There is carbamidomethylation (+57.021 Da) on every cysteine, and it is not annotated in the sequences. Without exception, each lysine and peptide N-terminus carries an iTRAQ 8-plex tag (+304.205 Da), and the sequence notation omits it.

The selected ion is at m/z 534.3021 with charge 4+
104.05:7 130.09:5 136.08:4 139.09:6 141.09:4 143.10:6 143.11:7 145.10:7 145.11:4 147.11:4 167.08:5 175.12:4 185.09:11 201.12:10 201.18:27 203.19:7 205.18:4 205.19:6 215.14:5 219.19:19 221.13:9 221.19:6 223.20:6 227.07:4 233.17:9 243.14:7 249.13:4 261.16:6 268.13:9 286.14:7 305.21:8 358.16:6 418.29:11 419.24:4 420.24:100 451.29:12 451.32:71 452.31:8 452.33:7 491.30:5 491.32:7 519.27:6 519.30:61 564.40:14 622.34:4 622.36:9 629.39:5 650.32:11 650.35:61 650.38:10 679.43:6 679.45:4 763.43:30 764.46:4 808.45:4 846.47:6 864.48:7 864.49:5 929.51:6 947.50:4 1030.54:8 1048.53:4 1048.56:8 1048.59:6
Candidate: DVMLTTTFLEDIK (high, 99%)
Molecular formula: C82[13C]14H160N20[15N]2O29S | Calculated monoisotopic mass: 2133.1853 Da | Precursor error: -2.8 ppm | Explained intensity: 55% | Backbone bonds with an ion: 8 of 12 | Source protein: Complement component C9 (C9, A0ABI8A5A3) | Species: Felis catus
Marked peaks:
immonium M: 104.05
FL internal: 261.16
tag ion: 305.21
LED internal: 358.16
b1: 420.24
y1: 451.32
a2: 491.32
b2: 519.30
y2: 564.40
b3: 650.35
y3: 679.43
b4: 763.43
y11++: 808.45
b5-H2O: 846.47
b5: 864.48
b7-H2O: 1048.56

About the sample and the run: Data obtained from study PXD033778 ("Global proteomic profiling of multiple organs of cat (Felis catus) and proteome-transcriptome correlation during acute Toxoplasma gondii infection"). The biological source of the sample is Felis catus. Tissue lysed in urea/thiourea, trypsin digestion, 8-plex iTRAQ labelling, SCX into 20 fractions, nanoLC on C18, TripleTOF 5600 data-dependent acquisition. Sample details: time: 7 days post-infection. Digest: trypsin. Instrument: TripleTOF 5600.